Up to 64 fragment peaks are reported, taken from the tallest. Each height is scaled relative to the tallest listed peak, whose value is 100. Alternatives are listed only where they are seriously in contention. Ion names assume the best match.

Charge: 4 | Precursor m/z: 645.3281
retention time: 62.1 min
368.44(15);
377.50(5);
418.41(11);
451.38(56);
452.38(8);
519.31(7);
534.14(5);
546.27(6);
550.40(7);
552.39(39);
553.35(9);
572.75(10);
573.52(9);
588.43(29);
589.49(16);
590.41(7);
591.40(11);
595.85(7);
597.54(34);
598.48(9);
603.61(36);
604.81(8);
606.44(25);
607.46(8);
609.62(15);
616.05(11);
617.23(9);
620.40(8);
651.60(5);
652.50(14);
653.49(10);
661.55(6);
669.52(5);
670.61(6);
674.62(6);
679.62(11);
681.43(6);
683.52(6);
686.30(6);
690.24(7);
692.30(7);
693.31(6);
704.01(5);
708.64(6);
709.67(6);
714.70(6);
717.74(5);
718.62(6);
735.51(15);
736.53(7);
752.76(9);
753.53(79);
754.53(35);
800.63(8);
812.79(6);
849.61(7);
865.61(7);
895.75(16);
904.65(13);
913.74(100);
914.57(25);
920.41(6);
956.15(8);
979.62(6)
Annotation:
| m/z | ion |
|---|---|
| 451.38 | y1 |
| 552.39 | y2 |
| 653.49 | y3 |
| 754.53 | y4 |
| 800.63 | y11^2 |
| 913.74 | y13^2 |
| 418.41 | b1 |
| 519.31 | b2 |
| 606.44 | b3 |
| 753.53 | b4 |
| 979.62 | b6 |
| 588.43 | b3-H2O |
| 735.51 | b4-H2O |
| 452.38 | y1+i |
| 553.35 | y2+i |
| 607.46 | b3+i |
Sequences that fit:
* (itraq8)-ITSFPESESYSYETTTK(itraq8), 0.99
PTMs: an iTRAQ 8-plex tag on the N-terminus and an iTRAQ 8-plex tag on K17
Mass error: -4.4 ppm
Cleavages seen: 9 of 16
Protein: Microtubule-associated protein 1B (Map1b, P15205)
Residues the ladder does not order: P5-E6, S7-E13

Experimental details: The sample was prepared from Rattus rattus. The sample: material: INS-1E insulinoma cells; strain: INS-1E. Proteolysis: trypsin. MS instrument: LTQ Orbitrap Velos | fragmentation: CID. Fragment tolerance: 0.5 m/z.